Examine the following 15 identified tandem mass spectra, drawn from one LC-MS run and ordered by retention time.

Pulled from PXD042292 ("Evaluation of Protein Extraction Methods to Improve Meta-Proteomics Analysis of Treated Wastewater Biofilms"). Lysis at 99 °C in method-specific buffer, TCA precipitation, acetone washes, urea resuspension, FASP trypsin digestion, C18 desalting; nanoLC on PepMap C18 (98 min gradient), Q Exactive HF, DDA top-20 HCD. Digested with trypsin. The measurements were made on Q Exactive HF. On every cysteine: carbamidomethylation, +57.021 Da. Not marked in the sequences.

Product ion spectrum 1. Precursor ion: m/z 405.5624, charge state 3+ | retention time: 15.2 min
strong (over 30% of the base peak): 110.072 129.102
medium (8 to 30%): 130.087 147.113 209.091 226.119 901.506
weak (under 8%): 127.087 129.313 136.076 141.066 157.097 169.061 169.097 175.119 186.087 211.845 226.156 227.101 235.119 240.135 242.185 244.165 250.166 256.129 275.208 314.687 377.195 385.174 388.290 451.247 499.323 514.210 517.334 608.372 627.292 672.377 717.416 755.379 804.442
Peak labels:
129.102,y1-H2O
130.087,y1-NH3
147.113,y1
169.061,b2-NH3
186.087,b2
250.166,y4-H2O^2
256.129,PSA internal
275.208,y2
314.687,y5-H2O^2
385.174,PSAE internal
388.290,y3
451.247,y8^2
499.323,y4-H2O
517.334,y4
717.416,y6
804.442,y7
901.506,y8
Suggested sequence: ANKPSAEELKK - 0.99
Precursor neutral mass: 1213.665 Da

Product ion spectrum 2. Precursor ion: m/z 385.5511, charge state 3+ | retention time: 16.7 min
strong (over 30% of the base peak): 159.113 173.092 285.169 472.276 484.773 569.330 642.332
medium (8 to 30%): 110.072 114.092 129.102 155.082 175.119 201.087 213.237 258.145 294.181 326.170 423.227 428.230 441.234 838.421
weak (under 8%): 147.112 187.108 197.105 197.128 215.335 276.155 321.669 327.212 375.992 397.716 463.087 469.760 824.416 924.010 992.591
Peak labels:
159.113,a2
175.119,y1
187.108,b2
285.169,y2-H2O
321.669,y5^2
327.212,IGR internal
428.230,y7^2
484.773,y8^2
642.332,y5
838.421,y7-NH3
Suggested sequence: SVIGRPQNQR - 0.90
Precursor neutral mass: 1153.631 Da

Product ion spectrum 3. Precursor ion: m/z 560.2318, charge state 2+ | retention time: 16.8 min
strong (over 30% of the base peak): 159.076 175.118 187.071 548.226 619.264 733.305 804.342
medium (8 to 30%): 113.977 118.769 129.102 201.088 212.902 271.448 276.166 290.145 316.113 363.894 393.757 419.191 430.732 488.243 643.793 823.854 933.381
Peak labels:
159.076,a2
175.118,y1
187.071,b2
201.088,AE internal
290.145,y2
316.113,b3
419.191,y3
548.226,y4
619.264,y5
733.305,y6
804.342,y7
933.381,y8
Suggested sequence: DAEANAEEDR - 0.99
Precursor neutral mass: 1118.449 Da

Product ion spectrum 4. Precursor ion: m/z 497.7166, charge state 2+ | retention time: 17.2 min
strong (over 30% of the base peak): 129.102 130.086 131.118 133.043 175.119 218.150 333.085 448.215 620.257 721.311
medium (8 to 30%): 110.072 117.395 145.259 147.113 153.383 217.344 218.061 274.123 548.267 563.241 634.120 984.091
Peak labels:
133.043,imm. C(cam)
175.119,y1
274.123,b2
448.215,y4
563.241,y5
620.257,y6
721.311,y7
Suggested sequence: LCTGDASDR - 0.99
Precursor neutral mass: 993.419 Da

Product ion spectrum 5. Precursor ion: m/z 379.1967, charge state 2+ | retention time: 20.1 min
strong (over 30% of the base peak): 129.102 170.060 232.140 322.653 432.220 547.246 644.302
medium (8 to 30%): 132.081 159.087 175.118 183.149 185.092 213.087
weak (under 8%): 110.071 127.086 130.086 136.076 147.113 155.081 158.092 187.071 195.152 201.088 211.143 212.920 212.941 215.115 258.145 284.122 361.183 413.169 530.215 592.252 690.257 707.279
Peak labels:
158.092,y1-NH3
175.118,y1
183.149,a2
185.092,PD-CO internal
187.071,DA internal
201.088,AE internal
211.143,b2
213.087,PD internal
215.115,y2-NH3
232.140,y2
284.122,PDA internal
322.653,y6^2
361.183,y3
413.169,PDAE internal
432.220,y4
530.215,y5-NH3
547.246,y5
644.302,y6
Suggested sequence: LPDAEGR - 0.99
Precursor neutral mass: 756.379 Da

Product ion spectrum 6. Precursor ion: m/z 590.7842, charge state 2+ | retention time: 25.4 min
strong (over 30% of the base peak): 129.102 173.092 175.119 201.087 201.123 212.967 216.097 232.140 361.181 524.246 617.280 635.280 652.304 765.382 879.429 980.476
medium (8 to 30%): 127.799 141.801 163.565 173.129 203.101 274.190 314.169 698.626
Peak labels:
173.092,a2
175.119,y1
201.087,b2
216.097,TN internal
232.140,y2
361.181,y3
524.246,y4
635.280,y5-NH3
652.304,y5
765.382,y6
879.429,y7
980.476,y8
Suggested sequence: AETNIQYEGR - 0.99
Precursor neutral mass: 1179.554 Da

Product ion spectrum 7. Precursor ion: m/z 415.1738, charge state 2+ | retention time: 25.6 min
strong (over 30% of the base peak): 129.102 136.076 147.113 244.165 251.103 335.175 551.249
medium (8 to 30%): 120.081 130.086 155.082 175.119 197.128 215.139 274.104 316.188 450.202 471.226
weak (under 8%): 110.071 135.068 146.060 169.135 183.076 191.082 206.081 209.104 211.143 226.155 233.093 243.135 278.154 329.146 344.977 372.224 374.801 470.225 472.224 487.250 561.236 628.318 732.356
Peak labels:
129.102,y1-H2O
130.086,y1-NH3
136.076,imm. Y
147.113,y1
251.103,a2
274.104,TDG internal
278.154,y2
335.175,y3
450.202,y4
551.249,y5
Suggested sequence: DYTDGMK - 0.98
Precursor neutral mass: 828.333 Da

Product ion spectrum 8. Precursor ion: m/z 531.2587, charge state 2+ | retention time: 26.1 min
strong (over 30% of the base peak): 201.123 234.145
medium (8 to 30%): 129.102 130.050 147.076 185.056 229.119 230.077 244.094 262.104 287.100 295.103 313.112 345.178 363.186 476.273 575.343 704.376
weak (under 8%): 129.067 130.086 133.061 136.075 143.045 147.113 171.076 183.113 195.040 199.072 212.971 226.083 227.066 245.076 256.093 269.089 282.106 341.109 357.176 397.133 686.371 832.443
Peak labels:
129.102,y1-H2O
130.086,y1-NH3
147.113,y1
230.077,b2
234.145,y2
269.089,b3-H2O
287.100,b3
341.109,b4-NH3
345.178,y3-H2O
357.176,GAEV internal
363.186,y3
476.273,y4
575.343,y5
686.371,y6-H2O
704.376,y6
832.443,y8
Suggested sequence: DNGAEVIESK - 0.99
Precursor neutral mass: 1060.503 Da

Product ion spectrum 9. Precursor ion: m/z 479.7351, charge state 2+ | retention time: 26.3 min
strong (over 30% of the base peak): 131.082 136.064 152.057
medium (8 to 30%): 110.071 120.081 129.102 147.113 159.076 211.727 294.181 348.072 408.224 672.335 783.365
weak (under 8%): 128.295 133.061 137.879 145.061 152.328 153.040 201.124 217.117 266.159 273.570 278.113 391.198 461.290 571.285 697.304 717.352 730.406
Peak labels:
120.081,imm. F
129.102,y1-H2O
131.082,a2
147.113,y1
159.076,b2
294.181,y2
391.198,y3-NH3
408.224,y3
571.285,y4
672.335,y5
783.365,y6-NH3
Suggested sequence: SAQTYNFK - 0.99
Precursor neutral mass: 957.456 Da

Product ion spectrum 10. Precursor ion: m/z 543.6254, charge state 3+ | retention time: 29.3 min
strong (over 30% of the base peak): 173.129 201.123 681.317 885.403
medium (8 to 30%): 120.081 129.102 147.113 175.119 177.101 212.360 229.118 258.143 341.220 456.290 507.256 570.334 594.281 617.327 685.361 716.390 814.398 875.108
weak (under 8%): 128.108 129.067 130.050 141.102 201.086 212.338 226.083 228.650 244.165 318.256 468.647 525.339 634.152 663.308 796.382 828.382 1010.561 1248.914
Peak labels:
175.119,y1
228.650,y4^2
456.290,y4
570.334,y5
617.327,b6
685.361,y6
716.390,b7
796.382,y7-H2O
814.398,y7
Suggested sequence: KTNSSVVVEDNPAIR - 0.99
Precursor neutral mass: 1627.854 Da

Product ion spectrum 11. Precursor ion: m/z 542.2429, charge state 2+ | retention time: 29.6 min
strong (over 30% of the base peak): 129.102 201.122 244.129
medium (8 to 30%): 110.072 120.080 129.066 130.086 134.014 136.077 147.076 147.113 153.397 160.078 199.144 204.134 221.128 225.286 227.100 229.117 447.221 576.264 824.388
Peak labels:
120.080,imm. F
129.066,b2
129.102,y1-H2O
130.086,y1-NH3
147.113,y1
204.134,y2
447.221,y4
576.264,y5
824.388,y7
Suggested sequence: AGMTFEQDGK - 0.99
Precursor neutral mass: 1082.471 Da

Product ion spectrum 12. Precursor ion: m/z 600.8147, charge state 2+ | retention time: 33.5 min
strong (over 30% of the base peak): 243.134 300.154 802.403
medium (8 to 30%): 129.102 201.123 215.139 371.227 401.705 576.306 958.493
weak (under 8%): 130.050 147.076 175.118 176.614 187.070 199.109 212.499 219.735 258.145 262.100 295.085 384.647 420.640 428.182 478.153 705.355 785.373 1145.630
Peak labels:
175.118,y1
187.070,EG internal
201.123,IS internal
215.139,a2
243.134,b2
300.154,b3
401.705,y7^2
576.306,y5
705.355,y6
785.373,y7-NH3
802.403,y7
958.493,y9
Suggested sequence: IEGVPESNISR - 0.99
Precursor neutral mass: 1199.615 Da

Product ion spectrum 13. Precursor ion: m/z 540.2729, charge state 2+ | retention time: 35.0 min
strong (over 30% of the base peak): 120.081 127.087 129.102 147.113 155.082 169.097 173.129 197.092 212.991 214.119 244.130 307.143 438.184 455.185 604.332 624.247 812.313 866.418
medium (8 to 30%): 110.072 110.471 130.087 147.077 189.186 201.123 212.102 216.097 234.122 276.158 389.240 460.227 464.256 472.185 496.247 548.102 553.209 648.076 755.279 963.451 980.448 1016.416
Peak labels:
120.081,imm. F
129.102,y1-H2O
130.087,y1-NH3
147.113,y1
197.092,b2-NH3
214.119,b2
276.158,y2
389.240,y3
604.332,y5
866.418,y7
963.451,y8-NH3
Suggested sequence: VNFDSQLEK - 0.99
Precursor neutral mass: 1078.531 Da

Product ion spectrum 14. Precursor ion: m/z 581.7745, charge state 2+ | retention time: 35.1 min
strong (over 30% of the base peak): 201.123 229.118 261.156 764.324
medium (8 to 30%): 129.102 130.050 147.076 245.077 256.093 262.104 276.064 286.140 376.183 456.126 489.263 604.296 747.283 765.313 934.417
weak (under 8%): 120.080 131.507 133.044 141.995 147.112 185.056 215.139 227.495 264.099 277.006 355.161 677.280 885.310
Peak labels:
129.102,y1-H2O
133.044,imm. C(cam)
147.112,y1
201.123,a2
229.118,b2
261.156,y3
276.064,CD internal
286.140,b3
376.183,y4
489.263,y5
604.296,y6
764.324,y7
Suggested sequence: VEGICDIDGGK - 0.99
Precursor neutral mass: 1161.534 Da

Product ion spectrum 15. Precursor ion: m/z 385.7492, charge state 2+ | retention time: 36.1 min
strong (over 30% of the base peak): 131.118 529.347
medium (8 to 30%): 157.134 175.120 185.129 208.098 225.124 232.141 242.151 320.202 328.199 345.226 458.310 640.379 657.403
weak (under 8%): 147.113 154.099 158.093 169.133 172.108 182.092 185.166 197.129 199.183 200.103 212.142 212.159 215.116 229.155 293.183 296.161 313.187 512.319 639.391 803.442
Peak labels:
157.134,AL-CO internal
158.093,y1-NH3
172.108,QA-CO internal
175.120,y1
185.129,AL internal
200.103,QA internal
215.116,y2-NH3
225.124,b2-NH3
232.141,y2
242.151,b2
296.161,b3-NH3
313.187,b3
328.199,y3-NH3
345.226,y3
458.310,y4
512.319,y5-NH3
529.347,y5
640.379,y6-NH3
657.403,y6
Suggested sequence: LQALLGR - 0.98
Precursor neutral mass: 769.484 Da